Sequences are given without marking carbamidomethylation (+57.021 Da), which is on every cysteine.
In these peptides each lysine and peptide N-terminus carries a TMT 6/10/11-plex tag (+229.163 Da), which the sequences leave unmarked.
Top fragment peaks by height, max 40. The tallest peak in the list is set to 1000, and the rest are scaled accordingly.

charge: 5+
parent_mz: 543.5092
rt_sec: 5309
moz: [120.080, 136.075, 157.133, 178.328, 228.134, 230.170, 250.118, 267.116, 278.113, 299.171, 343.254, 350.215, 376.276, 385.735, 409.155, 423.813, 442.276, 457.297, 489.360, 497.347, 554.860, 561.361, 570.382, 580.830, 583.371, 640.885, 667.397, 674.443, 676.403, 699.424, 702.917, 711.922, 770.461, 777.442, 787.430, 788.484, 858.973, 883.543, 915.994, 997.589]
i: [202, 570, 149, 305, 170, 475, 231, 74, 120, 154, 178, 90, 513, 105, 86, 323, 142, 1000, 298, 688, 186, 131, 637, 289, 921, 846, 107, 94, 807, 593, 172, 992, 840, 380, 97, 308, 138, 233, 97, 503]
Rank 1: LNLEAINYMAADGDFKIK
Chance of being right: 0.99
Modified residues: only the fixed ones
Error: -1.2 ppm
Bonds covered: 17 of 17
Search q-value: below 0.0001
Taxon: Homo sapiens
Precursor neutral mass: 2712.510 Da
Stretches of unproven order: none
Assigned peaks:
- immonium F, 120.080
- immonium Y, 136.075
- int NL, 228.134
- cleaved tag, 230.170
- int NY-CO, 250.118
- int NY, 278.113
- int AIN, 299.171
- b(1), 343.254
- y(1), 376.276
- int NYM, 409.155
- y(3)^2+, 423.813
- b(2), 457.297
- y(2), 489.360
- y(4)^2+, 497.347
- y(5)^2+, 554.860
- b(3), 570.382
- y(6)^2+, 583.371
- y(7)^2+, 640.885
- y(8)-H2O^2+, 667.397
- y(8)^2+, 676.403
- b(4), 699.424
- y(9)-H2O^2+, 702.917
- y(9)^2+, 711.922
- b(5), 770.461
- y(10)^2+, 777.442
- y(11)^2+, 858.973
- b(6), 883.543
- y(12)^2+, 915.994
- b(7), 997.589

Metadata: The biological source of the sample is Homo sapiens. Sample conditions: material: cultured cells. For digestion, trypsin was used. MS2 spectra: HCD, acquired on Orbitrap Fusion Lumos.